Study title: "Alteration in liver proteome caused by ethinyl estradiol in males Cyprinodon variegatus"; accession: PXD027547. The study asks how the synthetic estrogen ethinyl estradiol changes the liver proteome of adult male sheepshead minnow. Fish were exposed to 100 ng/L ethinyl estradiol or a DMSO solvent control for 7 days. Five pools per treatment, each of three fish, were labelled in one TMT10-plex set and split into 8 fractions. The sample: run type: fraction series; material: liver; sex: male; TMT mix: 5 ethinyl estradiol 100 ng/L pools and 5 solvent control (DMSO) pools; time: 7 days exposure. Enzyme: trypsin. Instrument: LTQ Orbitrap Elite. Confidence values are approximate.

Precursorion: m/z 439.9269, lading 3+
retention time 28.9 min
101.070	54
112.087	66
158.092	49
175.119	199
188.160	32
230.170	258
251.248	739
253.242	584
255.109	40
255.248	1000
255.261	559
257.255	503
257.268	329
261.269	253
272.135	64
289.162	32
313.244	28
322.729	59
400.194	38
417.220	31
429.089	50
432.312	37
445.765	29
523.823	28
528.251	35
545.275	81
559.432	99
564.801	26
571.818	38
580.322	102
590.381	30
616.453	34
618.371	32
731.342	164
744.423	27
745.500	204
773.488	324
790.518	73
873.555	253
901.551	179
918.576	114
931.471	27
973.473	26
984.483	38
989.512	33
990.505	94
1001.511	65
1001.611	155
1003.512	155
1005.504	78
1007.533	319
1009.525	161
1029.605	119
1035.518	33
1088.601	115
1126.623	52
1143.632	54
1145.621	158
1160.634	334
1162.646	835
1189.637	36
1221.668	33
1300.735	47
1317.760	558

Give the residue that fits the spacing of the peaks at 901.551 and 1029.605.
The two peaks differ by 128.054; this matches glutamine (Q), residue mass 128.059.

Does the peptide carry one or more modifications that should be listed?
Yes. Modification entry: a TMT 6/10/11-plex tag on the N-terminus and a TMT 6/10/11-plex tag on K1.

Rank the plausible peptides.
[+229.1629]-K[+229.1629]GEQQNR [high, 99%]

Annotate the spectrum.
175.119 (y(1)+) | 289.162 (y(2)+) | 417.220 (y(3)+) | 545.275 (y(4)+) | 731.342 (y(6)+) | 322.729 (b(2)++) | 773.488 (b(3)+) | 901.551 (b(4)+) | 1029.605 (b(5)+) | 1143.632 (b(6)+) | 158.092 (y(1)-NH3+) | 272.135 (y(2)-NH3+) | 400.194 (y(3)-NH3+) | 528.251 (y(4)-NH3+) | 1126.623 (b(6)-NH3+) | 559.432 (a(1)+) | 616.453 (a(2)+) | 745.500 (a(3)+) | 873.555 (a(4)+) | 1001.611 (a(5)+) | 1317.760 (parent+) | 101.070 (imm(Q)) | 112.087 (imm(R-NH3)) | 230.170 (whole tag)

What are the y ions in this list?
y1, y2, y3, y4 and y6.

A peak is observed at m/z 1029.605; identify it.
That peak, m/z 1029.605, is b(5)+: the first 5 residues (KGEQQ), charge 1+.

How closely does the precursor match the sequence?
Since the calculated m/z is 439.9262, the error works out to +1.7 ppm.

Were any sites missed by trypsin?
Total missed: 1 (after K1).